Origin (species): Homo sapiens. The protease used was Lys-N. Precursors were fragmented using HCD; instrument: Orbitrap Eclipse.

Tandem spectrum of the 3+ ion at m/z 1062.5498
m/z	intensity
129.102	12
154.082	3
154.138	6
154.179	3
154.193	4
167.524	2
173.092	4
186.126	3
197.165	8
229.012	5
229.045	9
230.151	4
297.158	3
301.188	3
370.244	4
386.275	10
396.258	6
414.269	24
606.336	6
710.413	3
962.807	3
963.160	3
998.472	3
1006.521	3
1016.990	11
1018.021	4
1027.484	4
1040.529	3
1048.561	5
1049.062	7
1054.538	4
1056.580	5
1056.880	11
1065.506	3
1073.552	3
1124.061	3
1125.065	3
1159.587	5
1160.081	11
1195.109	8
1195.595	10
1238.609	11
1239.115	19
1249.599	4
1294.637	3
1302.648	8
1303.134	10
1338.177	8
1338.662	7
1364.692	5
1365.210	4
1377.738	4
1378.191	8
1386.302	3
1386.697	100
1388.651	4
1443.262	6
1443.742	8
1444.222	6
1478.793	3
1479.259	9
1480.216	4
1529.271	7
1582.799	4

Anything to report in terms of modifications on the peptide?
Nope.

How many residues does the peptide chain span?
30 residues long.

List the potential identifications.
KTALPAQSAATLPARTQETPSAQMEGFLNR
Certainty: secure, 99%
Next best: none

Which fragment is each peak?
TA internal	173.092
b2	230.151
PAQ internal	297.158
b3	301.188
a4	386.275
b4-18	396.258
b4	414.269
y5	606.336
b7	710.413
y18^2+	1016.990
precursor-17^3+	1056.880
y9	1065.506
y19^2+	1073.552
y20^2+	1124.061
y21^2+	1159.587
y21^2+ isotope	1160.081
y22^2+	1195.109
y23^2+	1238.609
y23^2+ isotope	1239.115
y11	1249.599
y24^2+	1302.648
y25^2+	1338.177
y26-17^2+	1378.191
y26^2+	1386.697
y29^2+	1529.271

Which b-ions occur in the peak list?
b2, b3, b4 and b7.

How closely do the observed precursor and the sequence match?
The error is -0.7 ppm relative to the theoretical m/z of 1062.5506.